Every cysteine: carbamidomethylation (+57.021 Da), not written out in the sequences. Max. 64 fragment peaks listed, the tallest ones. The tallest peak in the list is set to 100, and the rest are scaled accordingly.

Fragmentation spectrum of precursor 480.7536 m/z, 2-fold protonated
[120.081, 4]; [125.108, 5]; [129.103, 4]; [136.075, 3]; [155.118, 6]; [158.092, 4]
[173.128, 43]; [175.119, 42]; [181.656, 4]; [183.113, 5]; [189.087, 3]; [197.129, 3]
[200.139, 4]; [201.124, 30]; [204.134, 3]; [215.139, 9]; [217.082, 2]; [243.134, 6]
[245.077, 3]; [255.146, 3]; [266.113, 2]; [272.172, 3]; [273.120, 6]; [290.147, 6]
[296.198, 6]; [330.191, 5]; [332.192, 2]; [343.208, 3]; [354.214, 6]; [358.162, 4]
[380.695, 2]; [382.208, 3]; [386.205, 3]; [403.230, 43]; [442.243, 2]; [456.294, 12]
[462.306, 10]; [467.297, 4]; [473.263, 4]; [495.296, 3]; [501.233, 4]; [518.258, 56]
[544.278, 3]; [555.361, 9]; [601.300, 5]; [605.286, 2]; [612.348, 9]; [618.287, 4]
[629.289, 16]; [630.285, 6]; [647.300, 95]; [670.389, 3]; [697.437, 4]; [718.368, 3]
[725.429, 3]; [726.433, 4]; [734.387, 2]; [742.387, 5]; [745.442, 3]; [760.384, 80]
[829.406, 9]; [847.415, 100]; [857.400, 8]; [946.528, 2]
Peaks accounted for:
| m/z | ion |
|---|---|
| 175.119 | y1 +R |
| 290.147 | y2 +D |
| 403.230 | y3 +L |
| 518.258 | y4 +D |
| 647.300 | y5 +E |
| 760.384 | y6 +I |
| 380.695 | y6²⁺ |
| 847.415 | y7 +S |
| 201.124 | b2 +LS |
| 158.092 | y1-NH3 |
| 273.120 | y2-NH3 |
| 386.205 | y3-NH3 |
| 501.233 | y4-NH3 |
| 629.289 | y5-H2O |
| 829.406 | y7-H2O |
| 183.113 | b2-H2O |
| 296.198 | b3-H2O |
| 173.128 | a2 |
| 215.139 | internal IE-CO |
| 217.082 | internal ED-CO |
| 243.134 | internal IE |
| 245.077 | internal ED |
| 358.162 | internal IED |
Top candidate: LSIEDLDR
Estimated confidence: 0.99
Modifications: none; Theoretical neutral mass: 959.4924 Da; Explained intensity: 77%; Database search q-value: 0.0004; Source protein: Fumarate hydratase class II (fumC, P9WN93); Organism: Mycobacterium tuberculosis; Measured neutral mass: 959.493 Da; Residues the ladder does not order: none

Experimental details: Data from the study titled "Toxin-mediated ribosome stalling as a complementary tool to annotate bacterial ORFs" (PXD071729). Species: Mycobacterium tuberculosis H37Rv. Proteins were proteolysed with trypsin. Acquired on Orbitrap Eclipse.